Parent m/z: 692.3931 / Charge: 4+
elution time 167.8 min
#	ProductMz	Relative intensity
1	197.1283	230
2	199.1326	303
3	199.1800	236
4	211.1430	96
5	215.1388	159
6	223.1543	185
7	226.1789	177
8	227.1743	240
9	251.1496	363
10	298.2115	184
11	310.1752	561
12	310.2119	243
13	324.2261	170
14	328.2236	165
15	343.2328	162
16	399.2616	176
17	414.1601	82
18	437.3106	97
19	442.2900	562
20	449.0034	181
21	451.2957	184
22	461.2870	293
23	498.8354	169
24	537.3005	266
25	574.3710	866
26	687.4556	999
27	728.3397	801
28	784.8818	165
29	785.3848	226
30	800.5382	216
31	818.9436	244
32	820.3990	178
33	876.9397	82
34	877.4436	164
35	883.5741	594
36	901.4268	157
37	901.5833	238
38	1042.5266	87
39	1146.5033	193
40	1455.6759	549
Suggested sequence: HLPLILLTLLALPSNDKDFDNIYK - 0.99
Chemical formula: C130H208N30O36
Calculated monoisotopic mass: 2765.5368 Da
Explained intensity: 87%
Bonds covered: 13 of 23
Taxon: Saccharomyces cerevisiae
Observed mass: 2765.543 Da
Residues whose order the peaks leave open: H1-L2, P3-L4, P13-D16, K17-D20, N21-I22, Y23-K24
Fragment annotation:
m/z 687.4556: b6
m/z 574.3710: b5
m/z 728.3397: y12²⁺
m/z 883.5741: b8-H2O
m/z 442.2900: b8-H2O²⁺
m/z 310.1752: y2
m/z 1455.6759: y12
m/z 251.1496: b2
m/z 461.2870: b4
m/z 537.3005: y4
m/z 310.2119: internal LLT-H2O
m/z 227.1743: internal LI
m/z 901.5833: b8
m/z 199.1800: internal LI-CO
m/z 197.1283: internal LT-H2O
m/z 785.3848: y13²⁺ isotope
m/z 800.5382: b7
m/z 223.1543: a2
m/z 298.2115: internal LLA
m/z 451.2957: b8²⁺
m/z 820.3990: y14²⁺
m/z 399.2616: internal TLLA
m/z 324.2261: internal LPL
m/z 498.8354: b9-H2O²⁺
m/z 784.8818: y13²⁺
m/z 328.2236: internal LLT
m/z 877.4436: y15²⁺ isotope
m/z 215.1388: internal LT
m/z 437.3106: internal LPLI
m/z 211.1430: internal LP
m/z 1042.5266: y8
m/z 876.9397: y15²⁺
m/z 414.1601: internal PSND

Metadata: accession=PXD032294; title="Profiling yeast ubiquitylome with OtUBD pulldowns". This one is from Saccharomyces cerevisiae. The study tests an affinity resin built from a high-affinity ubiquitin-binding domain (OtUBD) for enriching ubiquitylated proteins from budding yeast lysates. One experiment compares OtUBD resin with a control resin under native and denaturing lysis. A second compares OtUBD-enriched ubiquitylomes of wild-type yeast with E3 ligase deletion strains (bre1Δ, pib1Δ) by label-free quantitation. Conditions of this sample: material: whole cell lysate, affinity pulldown eluate; medium: YPD; time: mid-exponential phase. The peptides come from proteins digested with trypsin. Instrument for these spectra: Q Exactive.